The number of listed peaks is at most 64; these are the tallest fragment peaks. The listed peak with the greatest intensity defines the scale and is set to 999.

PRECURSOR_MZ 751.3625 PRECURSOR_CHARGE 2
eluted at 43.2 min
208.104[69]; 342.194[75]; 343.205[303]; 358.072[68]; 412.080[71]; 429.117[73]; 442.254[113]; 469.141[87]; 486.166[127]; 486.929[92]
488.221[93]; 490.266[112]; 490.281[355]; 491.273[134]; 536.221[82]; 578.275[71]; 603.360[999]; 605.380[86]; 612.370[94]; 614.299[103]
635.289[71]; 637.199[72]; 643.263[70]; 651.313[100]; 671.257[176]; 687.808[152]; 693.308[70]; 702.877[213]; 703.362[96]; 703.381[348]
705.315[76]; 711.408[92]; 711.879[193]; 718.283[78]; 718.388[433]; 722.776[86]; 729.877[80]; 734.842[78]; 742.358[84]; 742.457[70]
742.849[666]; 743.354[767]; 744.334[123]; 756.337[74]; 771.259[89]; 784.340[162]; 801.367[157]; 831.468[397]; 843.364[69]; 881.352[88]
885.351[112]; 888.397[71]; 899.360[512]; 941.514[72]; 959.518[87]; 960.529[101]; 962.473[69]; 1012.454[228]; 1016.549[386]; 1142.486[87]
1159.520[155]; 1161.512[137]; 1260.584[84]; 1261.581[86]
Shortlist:
  KNY[+79.9663]GQLDIFPAR: confident
Modified residues: phosphorylation on Y3
Elemental formula: C65H101N18O21P
Calculated monoisotopic mass: 1500.7126 Da
Matched intensity: 60%
Backbone bonds with an ion: 7 of 11
From protein: Mucin-1 (MUC1, P15941)
Annotated peaks:
603.360	y5+
743.354	prec-NH3++ isotope
742.849	prec-NH3++
899.360	b7+
718.388	y6+
831.468	y7+
1016.549	y9+
490.281	y4+
343.205	y3+
1012.454	b8+
671.257	b5+
784.340	b6+
1159.520	b9+
486.166	b3+
960.529	y8+ isotope
881.352	b7-H2O+
469.141	b3-NH3+
959.518	y8+
1142.486	b9-NH3+
742.358	prec-H2O++
429.117	internal Y[+79.9663]GQ
941.514	y8-H2O+
643.263	a5+

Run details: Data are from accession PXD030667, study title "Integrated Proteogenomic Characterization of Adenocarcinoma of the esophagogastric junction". Species: Homo sapiens. The peptides come from proteins digested with trypsin. MS used: autoflex.